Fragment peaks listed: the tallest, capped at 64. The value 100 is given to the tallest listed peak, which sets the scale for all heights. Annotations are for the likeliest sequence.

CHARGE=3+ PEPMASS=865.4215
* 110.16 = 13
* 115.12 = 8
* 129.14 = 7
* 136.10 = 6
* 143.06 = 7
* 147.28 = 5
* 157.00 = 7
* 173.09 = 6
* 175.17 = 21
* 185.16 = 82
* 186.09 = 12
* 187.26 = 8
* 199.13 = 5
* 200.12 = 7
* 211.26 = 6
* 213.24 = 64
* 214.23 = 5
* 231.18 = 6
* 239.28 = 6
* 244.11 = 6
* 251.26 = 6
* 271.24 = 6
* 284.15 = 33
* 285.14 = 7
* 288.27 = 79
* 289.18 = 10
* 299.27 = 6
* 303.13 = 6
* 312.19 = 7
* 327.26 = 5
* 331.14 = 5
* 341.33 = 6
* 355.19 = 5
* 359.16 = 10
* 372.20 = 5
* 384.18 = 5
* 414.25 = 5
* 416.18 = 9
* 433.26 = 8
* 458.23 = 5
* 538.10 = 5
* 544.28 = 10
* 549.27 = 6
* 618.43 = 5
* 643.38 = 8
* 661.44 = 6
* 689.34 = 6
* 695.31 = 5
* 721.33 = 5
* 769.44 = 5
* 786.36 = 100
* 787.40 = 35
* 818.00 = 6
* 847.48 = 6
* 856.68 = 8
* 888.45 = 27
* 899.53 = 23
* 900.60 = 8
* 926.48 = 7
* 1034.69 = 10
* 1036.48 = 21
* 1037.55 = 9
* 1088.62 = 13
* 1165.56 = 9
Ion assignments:
175.17: y1 +R
288.27: y2 +I
618.43: y5 +NTD
689.34: y6 +A
786.36: y7 +P
899.53: y8 +L
1036.48: y9 +H
1165.56: y10 +E
818.00: y14++
1034.69: y18++
213.24: b2 +VI
284.15: b3 +A
355.19: b4 +A
271.24: y2-NH3
769.44: y7-NH3
185.16: a2
110.16: imm H
787.40: y7 isotope
900.60: y8 isotope
1037.55: y9 isotope
Interpretation: VIAAGN(+0.98)GC(+57.02)TDDLQLEHLPANTDIR
Confidence: high
Other possibilities: VIAAGNGC(+57.02)TDDLQ(+0.98)LEHLPANTDIR [very low]
The fragments leave the site open.
Calculated mass: 2593.2442 Da; Precursor error: -0.6 ppm; Intensity explained: 63%; Cleavages seen: 13 of 23; Measured neutral mass: 2593.243 Da; Order not shown by the fragments: V1-I2, G5-N6, G7-D10, D11-L14, N20-D22

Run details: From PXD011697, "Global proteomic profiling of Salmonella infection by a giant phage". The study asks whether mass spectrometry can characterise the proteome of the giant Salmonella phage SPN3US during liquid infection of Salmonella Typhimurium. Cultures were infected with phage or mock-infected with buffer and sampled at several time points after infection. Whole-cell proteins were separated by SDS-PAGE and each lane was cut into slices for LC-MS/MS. For digestion, trypsin was used. Analysis was carried out on Orbitrap Fusion Lumos. Expect fragment mass errors of up to 0.5 m/z.